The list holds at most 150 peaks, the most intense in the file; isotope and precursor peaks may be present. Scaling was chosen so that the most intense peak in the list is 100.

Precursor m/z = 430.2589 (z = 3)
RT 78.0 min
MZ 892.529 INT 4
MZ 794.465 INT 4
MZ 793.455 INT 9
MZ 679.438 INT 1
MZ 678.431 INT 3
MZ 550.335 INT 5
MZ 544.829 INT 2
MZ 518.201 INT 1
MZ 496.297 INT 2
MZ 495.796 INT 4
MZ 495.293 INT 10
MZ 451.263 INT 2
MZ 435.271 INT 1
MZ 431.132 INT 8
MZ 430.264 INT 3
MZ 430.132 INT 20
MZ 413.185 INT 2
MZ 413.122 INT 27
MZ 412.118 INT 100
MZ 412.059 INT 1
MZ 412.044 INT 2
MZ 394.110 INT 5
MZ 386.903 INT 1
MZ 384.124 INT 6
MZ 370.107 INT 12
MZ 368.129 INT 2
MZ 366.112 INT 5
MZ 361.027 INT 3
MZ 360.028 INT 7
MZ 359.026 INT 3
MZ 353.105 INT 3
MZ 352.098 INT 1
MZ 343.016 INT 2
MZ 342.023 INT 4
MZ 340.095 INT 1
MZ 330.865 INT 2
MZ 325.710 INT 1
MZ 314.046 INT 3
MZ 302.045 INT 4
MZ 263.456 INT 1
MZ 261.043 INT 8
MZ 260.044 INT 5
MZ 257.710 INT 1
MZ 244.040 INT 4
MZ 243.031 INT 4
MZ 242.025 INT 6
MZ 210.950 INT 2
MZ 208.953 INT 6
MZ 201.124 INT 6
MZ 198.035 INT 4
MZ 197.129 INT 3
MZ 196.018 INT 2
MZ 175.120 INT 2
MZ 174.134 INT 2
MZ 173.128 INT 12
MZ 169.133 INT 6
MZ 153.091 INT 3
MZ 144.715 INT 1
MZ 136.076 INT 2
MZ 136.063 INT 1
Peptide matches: {"SLVPVDKVIYR": "99%"}
Modified residues: none; Elemental formula: C60H101N15O16; Monoisotopic mass: 1287.7551 Da; Share of listed intensity explained: 19%; Cleavages seen: 8 of 10; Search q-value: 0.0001; Order not fixed by the main ion series: S1-L2, I9-Y10
Fragment assignments: 173.128 a2, 495.293 y8^2+, 793.455 y6, 201.124 b2, 550.335 y4, 892.529 y7, 495.796 y8^2+ isotope, 794.465 y6 isotope, 678.431 y5, 175.120 y1, 136.076 immonium Y, 544.829 y9^2+, 451.263 y3, 496.297 y8^2+ 2nd isotope, 174.134 a2 isotope, 679.438 y5 isotope

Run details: Sample source (organism): Mus musculus. The peptides result from digestion with trypsin. Instrument used: Orbitrap Exploris 480. Fragmentation used: HCD.